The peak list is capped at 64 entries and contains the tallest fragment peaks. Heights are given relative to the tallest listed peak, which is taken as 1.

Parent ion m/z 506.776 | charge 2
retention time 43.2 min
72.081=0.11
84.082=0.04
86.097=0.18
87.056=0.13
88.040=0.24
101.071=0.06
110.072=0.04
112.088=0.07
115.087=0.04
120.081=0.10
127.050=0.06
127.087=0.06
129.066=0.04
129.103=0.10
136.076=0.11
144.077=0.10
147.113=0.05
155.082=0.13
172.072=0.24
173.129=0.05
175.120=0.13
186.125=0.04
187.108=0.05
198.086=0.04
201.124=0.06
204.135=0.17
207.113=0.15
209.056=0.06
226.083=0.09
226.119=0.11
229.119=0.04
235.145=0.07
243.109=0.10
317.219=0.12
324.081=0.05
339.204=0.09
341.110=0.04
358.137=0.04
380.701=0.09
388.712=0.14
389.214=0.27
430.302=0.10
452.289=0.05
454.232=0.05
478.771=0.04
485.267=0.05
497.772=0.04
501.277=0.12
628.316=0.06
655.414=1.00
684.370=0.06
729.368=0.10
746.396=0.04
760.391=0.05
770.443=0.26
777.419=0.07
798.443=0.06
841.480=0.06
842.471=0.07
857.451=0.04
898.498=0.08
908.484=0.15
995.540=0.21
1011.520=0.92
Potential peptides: {"NGADPQLLGK": "99%"}
Modifications: none | Bonds covered: 8 of 9 | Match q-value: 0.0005 | Species: Homo sapiens | Residues whose order the peaks leave open: P5-Q6
Fragment assignments:
immonium K-NH3	84.08
immonium L/I	86.10
a1	87.06
immonium D	88.04
immonium Q	101.07
y1-H2O	129.10
a2	144.08
y1	147.11
b2	172.07
y2-H2O	186.13
y2-NH3	187.11
y2	204.14
b3-NH3	226.08
b3	243.11
y3	317.22
int PQL	339.20
b4-NH3	341.11
b4	358.14
y4	430.30
int PQLL	452.29
int DPQL	454.23
p-H2O 2+	497.77
y6	655.41
y7	770.44
y8	841.48
y9	898.50

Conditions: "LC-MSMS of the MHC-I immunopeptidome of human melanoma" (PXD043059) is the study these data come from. Species sampled: Homo sapiens. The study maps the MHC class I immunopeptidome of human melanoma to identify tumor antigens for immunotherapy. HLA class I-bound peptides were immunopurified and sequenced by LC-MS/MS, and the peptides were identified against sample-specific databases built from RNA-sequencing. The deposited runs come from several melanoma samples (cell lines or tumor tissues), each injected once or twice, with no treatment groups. Experimental condition: extract: MHC class I immunoprecipitated peptides. Digestion protocol: none (no protease). What were the spectra measured on? orbitrap.